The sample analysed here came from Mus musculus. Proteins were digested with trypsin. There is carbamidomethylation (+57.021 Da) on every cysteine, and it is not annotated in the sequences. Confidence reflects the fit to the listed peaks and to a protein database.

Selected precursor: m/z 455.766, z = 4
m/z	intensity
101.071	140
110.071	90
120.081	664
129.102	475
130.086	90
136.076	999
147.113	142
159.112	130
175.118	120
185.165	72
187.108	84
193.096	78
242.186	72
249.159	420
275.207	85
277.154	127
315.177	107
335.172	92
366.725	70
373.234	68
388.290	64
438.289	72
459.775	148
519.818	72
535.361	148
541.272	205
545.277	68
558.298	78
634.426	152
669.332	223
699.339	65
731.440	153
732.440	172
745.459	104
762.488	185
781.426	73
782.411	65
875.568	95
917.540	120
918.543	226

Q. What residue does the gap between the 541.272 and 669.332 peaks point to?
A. Difference 128.060, in line with glutamine (Q) (residue mass 128.059).

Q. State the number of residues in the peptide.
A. It has 15 residues.

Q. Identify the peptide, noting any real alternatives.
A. GTRPEQLYIQVFLKK (99%)

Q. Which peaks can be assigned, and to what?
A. immonium Q at 101.071, immonium F at 120.081, y1-H2O at 129.102, y1-NH3 at 130.086, immonium Y at 136.076, y1 at 147.113, internal LK at 242.186, internal LY-CO at 249.159, y2 at 275.207, internal LY at 277.154, b3 at 315.177, b6++ at 335.172, y6-NH3++ at 373.234, y3 at 388.290, y7++ at 438.289, y8++ at 519.818, y4 at 535.361, b5 at 541.272, y5 at 634.426, b6 at 669.332, y6-NH3 at 745.459, y6 at 762.488, b7 at 782.411, y7 at 875.568

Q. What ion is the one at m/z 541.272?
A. At m/z 541.272: b5, corresponding to the first 5 residues (GTRPE), charge 1+.